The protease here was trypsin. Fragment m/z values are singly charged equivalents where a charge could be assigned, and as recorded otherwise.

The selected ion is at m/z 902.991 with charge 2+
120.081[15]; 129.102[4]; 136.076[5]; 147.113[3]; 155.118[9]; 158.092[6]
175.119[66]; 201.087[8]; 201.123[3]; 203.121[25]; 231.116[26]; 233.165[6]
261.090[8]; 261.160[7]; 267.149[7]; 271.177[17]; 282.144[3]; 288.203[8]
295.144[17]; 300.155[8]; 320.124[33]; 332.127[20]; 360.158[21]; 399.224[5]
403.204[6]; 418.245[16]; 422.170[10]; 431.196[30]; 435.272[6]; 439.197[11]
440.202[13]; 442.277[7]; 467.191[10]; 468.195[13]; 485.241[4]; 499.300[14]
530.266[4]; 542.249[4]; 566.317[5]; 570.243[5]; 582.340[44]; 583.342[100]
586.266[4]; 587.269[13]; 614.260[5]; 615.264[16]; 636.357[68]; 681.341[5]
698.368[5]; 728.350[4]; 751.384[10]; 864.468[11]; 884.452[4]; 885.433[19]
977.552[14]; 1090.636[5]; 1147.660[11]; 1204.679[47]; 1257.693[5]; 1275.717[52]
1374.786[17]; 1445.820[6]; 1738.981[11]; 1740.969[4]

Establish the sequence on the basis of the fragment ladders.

The precursor at m/z 902.991 with charge 2+ has a neutral mass of 1803.967 Da.

y ladder (C-terminus first), start = water + proton (19.018):
y1 175.119: +156.101 = R
y2 288.203: +113.084 = L/I
y4 442.277: +154.074 = a mass that would fit G + P
y5 499.300: +57.023 = G
y6 636.357: +137.057 = H
y7 751.384: +115.027 = D
y8 864.468: +113.084 = L/I
y9 977.552: +113.084 = L/I
y10 1090.636: +113.084 = L/I
y11 1147.660: +57.024 = G
y12 1204.679: +57.019 = G
y13 1275.717: +71.038 = A
y14 1374.786: +99.069 = V
y15 1445.820: +71.034 = A
Step from the final y ion to the whole peptide (MH+): 359.15 = a gap, left open

Take a proton (1.007) as the start and read the b series from the N-terminus:
b2 231.116: +230.109 = a mass that would fit E + T, or M + V
b3 360.158: +129.042 = E
b4 431.196: +71.038 = A
b5 530.266: +99.070 = V

So far the sequence reads <gap 230.109>EAVAGGLLLDHG<gap 154.074>LR, with masses in place of the unread parts. I and L are not distinguished.

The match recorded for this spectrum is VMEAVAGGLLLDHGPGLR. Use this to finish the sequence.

VM weighs 230.109, for the gap of 230.109.
PG weighs 154.074, for the gap of 154.074.
The whole peptide comes to 1803.967 Da, against 1803.967 measured.

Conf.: 0.99
Fragment annotation:
y1 175.12
y2 288.20
y4 442.28
y5 499.30
y6 636.36
y7 751.38
y8 864.47
y9 977.55
y10 1090.64
y11 1147.66
y12 1204.68
y13 1275.72
y14 1374.79
y15 1445.82
b2 231.12
b3 360.16
b4 431.20
b5 530.27
y1-NH3 158.09
y2-NH3 271.18
a2 203.12
a4 403.20
internal EA 201.09
internal ME 261.09
internal EAV-H2O 282.14
internal EAV 300.16
internal MEA 332.13